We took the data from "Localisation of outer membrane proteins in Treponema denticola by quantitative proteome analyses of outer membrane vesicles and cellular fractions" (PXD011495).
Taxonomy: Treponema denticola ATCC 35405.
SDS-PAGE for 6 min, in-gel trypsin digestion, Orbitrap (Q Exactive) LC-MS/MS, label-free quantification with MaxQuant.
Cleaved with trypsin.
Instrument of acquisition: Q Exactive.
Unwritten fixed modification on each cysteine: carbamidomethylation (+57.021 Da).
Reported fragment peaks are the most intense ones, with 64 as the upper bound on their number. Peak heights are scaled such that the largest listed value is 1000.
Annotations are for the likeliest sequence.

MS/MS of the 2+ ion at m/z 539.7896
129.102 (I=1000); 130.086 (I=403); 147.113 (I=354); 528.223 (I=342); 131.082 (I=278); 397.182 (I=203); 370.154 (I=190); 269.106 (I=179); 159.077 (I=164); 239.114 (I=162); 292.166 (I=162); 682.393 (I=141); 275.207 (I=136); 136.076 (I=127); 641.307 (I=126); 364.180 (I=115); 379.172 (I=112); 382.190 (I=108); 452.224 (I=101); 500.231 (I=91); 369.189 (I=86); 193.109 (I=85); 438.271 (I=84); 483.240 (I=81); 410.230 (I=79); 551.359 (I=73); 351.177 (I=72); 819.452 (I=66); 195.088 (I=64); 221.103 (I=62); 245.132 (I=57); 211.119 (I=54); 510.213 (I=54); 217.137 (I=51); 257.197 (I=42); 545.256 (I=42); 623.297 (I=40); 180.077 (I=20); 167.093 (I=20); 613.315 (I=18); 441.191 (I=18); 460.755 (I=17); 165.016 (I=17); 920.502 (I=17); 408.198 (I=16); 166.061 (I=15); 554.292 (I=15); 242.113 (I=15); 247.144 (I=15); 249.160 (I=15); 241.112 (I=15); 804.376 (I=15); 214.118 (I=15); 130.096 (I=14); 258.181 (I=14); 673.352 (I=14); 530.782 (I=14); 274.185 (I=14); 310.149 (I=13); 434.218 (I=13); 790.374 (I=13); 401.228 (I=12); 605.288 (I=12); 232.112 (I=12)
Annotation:
ion	m/z
y1 +K	147.113
y2 +K	275.207
y3 +Y	438.271
y4 +I	551.359
y5 +M	682.393
y6 +H	819.452
y6²⁺	410.230
y7 +T	920.502
y7²⁺	460.755
b2 +SA	159.077
b4 +TH	397.182
b5 +M	528.223
b6 +I	641.307
b7 +Y	804.376
y1-H2O	129.102
y1-NH3	130.086
y2-H2O	257.197
y2-NH3	258.181
b3-H2O	242.113
b4-H2O	379.172
b5-H2O	510.213
b6-H2O	623.297
a2	131.082
a4	369.189
a5	500.231
a6	613.315
precursor-H2O²⁺	530.782
TH-CO internal	211.119
MI-CO internal	217.137
TH-H2O internal	221.103
TH internal	239.114
HM-CO internal	241.112
MI internal	245.132
HM internal	269.106
YK internal	292.166
ATH internal	310.149
THM internal	370.154
HMI internal	382.190
MIY internal	408.198
ATHM internal	441.191
THMI internal	483.240
HMIY internal	545.256
imm. Y	136.076
Suggested sequence: SATHMIYKK, near certain, 99%
Mods: none
Explained intensity: 89%
Bonds covered: 7 of 8
Protein match: Dihydrolipoyl dehydrogenase (lpdA, Q73M80)
Protein's organism: Treponema denticola
Observed mass: 1077.565 Da
Order taken from the database: S1-A2